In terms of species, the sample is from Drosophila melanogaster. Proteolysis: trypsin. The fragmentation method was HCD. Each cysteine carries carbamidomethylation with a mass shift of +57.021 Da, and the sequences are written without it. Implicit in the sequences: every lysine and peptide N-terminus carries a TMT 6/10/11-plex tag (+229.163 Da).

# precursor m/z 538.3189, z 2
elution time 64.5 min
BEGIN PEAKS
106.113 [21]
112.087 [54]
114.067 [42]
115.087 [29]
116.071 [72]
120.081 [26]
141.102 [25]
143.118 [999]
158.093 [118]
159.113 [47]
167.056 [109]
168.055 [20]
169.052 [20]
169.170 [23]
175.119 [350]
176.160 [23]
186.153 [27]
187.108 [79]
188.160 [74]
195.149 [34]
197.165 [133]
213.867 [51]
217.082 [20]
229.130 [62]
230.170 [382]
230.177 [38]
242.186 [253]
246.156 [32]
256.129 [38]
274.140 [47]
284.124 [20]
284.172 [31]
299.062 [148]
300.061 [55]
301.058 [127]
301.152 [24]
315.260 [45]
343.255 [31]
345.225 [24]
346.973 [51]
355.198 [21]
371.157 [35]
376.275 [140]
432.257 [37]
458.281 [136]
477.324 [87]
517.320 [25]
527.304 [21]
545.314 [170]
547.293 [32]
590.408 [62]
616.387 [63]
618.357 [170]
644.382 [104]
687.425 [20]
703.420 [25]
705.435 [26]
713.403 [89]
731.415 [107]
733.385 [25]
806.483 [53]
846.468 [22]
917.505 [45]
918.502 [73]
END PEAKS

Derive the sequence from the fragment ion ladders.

Converting the precursor at m/z 538.3189 (2+) to neutral mass gives 1074.623 Da.

y ions read from the C-terminal end; the starting point is water plus a proton (19.018):
y1 175.119: +156.101 = R
y2 246.156: +71.037 = A
y3 345.225: +99.069 = V
y4 432.257: +87.032 = S
y6 618.357: +186.100 = a gap, perhaps S + V
y7 733.385: +115.028 = D
From the last y ion to the intact peptide (MH+): 342.25 = L/I with the terminal +229.16

b series read N-terminus first; origin at a proton (1.007):
b1 343.255: +342.248 = L/I with the terminal +229.16
b2 458.281: +115.026 = D
b3 545.314: +87.033 = S
b4 644.382: +99.068 = V
b5 731.415: +87.033 = S
(MH+ - H2O) less the final b ion: 326.20 = a gap of unknown composition

The matching sequence is LDSVSVAR, which has a calculated mass of 1074.624 Da. Telling L from I takes more than these masses.

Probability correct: 0.99
Fragment matches:
m/z 112.087: immonium R-NH3
m/z 158.093: y1-NH3
m/z 175.119: y1
m/z 229.130: y2-NH3
m/z 230.170: cleaved tag
m/z 246.156: y2
m/z 256.129: int SVS-H2O
m/z 274.140: int SVS
m/z 315.260: a1
m/z 343.255: b1
m/z 345.225: y3
m/z 432.257: y4
m/z 458.281: b2
m/z 517.320: a3
m/z 527.304: b3-H2O
m/z 545.314: b3
m/z 616.387: a4
m/z 618.357: y6
m/z 644.382: b4
m/z 703.420: a5
m/z 713.403: b5-H2O
m/z 731.415: b5
m/z 733.385: y7